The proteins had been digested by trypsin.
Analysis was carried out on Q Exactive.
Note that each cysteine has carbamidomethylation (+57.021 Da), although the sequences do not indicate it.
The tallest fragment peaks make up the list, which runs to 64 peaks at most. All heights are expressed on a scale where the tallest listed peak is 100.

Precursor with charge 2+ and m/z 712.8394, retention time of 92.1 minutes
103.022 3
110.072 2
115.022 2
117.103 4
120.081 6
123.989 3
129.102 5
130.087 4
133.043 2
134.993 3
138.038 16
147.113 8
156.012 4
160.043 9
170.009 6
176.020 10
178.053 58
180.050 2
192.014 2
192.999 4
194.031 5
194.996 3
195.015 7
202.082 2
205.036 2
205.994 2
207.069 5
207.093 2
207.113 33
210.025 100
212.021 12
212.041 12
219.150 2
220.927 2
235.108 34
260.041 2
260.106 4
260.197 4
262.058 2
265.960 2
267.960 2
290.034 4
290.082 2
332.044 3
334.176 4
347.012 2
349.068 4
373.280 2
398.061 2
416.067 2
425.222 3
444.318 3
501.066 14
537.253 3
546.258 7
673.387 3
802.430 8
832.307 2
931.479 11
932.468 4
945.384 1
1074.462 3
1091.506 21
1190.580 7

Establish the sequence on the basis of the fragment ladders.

Neutral precursor mass: 1423.664 Da, from m/z 712.8394 at charge 2+.

y series read C-terminus first; origin at water plus a proton (19.018):
y1 147.113: +128.095 = K
y2 260.197: +113.084 = L/I
y3 373.280: +113.083 = L/I
y4 444.318: +71.038 = A
y6 673.387: +229.069 = a gap, perhaps D + N
y7 802.430: +129.043 = E
y8 931.479: +129.049 = E
y9 1091.506: +160.027 = C(+57.02)
y10 1190.580: +99.074 = V
Beyond the last y ion, up to the whole peptide (MH+): 234.09 = a gap, perhaps A + Y, or F + S

b ions: N-terminus first, starting mass one proton (1.007):
b2 235.108: +234.101 = a gap, perhaps A + Y, or F + S, or H + P
b3 334.176: +99.068 = V

The steps fix [234.101]VCEE[229.069]ALLK, where a mass stands for residues that they leave open. L = Leu or Ile.

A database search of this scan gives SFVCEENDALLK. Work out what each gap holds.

- SF: calculated 234.100, observed 234.101
- ND: calculated 229.070, observed 229.069
Total: 1423.665 Da calculated, 1423.664 Da from the precursor.

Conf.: 99%
Peak annotations: 235.108 (b2) | 207.113 (a2) | 1091.506 (y9) | 931.479 (y8) | 147.113 (y1) | 802.430 (y7) | 546.258 (y9(2+)) | 1190.580 (y10) | 120.081 (imm. F) | 129.102 (y1-H2O) | 334.176 (b3) | 260.197 (y2) | 130.087 (y1-NH3) | 537.253 (y9-H2O(2+)) | 673.387 (y6) | 444.318 (y4) | 373.280 (y3) | 133.043 (imm. C(cam))